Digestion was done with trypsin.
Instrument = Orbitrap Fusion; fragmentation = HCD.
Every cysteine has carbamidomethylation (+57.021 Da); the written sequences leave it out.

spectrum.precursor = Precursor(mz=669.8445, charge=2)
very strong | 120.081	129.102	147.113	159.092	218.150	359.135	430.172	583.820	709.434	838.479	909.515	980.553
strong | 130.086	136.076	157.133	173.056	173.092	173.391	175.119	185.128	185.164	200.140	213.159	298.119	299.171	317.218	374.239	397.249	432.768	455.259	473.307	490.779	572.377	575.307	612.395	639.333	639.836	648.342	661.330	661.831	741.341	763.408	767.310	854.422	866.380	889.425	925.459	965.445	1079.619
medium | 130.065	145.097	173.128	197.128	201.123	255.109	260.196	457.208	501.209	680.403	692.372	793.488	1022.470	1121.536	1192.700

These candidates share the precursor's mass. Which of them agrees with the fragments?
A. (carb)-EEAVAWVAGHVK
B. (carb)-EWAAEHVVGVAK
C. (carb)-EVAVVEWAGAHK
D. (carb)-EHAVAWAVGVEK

B
b and y ions matched to peaks: 3 for A, 22 for B, 3 for C and 3 for D.

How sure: probable, 90%
Fragment matches: y1-H2O = 129.102, y1-NH3 = 130.086, y1 = 147.113, Imm-W = 159.092, b1 = 173.056, y2-H2O = 200.140, y2-NH3 = 201.123, y2 = 218.150, y3 = 317.218, b2 = 359.135, y4 = 374.239, b3 = 430.172, y9²⁺ = 455.259, y5 = 473.307, y10²⁺ = 490.779, b4 = 501.209, y6 = 572.377, y11-NH3²⁺ = 575.307, y11²⁺ = 583.820, precursor-NH3²⁺ = 661.330, precursor-NH3²⁺ M+1 = 661.831, y7 = 709.434, b6 = 767.310, y8 = 838.479, b7 = 866.380, y9 = 909.515, b8 = 965.445, y10 = 980.553, b9 = 1022.470, b10 = 1121.536